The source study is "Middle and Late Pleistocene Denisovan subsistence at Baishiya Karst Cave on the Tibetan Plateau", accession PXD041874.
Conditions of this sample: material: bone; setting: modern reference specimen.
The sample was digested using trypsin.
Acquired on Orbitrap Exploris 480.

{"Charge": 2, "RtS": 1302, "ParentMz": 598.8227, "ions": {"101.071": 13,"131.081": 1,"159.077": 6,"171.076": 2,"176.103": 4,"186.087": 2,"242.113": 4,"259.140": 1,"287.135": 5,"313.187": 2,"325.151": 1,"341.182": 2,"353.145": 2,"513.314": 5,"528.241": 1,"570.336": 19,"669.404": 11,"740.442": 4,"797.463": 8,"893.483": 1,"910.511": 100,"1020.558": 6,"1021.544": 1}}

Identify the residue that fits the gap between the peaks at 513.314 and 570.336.
Gap: 57.022 | Match: glycine (G) | Residue mass: 57.021

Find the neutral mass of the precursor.
A neutral mass of 1195.631 Da follows from (m/z − 1.00728) × 2.

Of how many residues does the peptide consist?
The peptide has 13 residues.

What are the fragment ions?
{"y5": 513.314, "y6": 570.336, "y7": 669.404, "y8": 740.442, "y9": 797.463, "y10": 910.511, "b2": 159.077, "b3": 287.135, "b6": 528.241, "y10-NH3": 893.483, "y11-NH3": 1021.544, "a2": 131.081, "a3": 259.140, "internal-P(+15.99)G": 171.076, "internal-GQ": 186.087, "internal-QP(+15.99)": 242.113, "internal-P(+15.99)GAV": 341.182, "Q immonium": 101.071}

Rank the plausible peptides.
TGQP(+15.99)GAVGPAGIR, probability 0.90

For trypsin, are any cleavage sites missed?
There are none.

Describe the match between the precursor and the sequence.
-0.1 ppm, based on a calculated m/z of 598.8227.

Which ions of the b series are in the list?
b2, b3 and b6.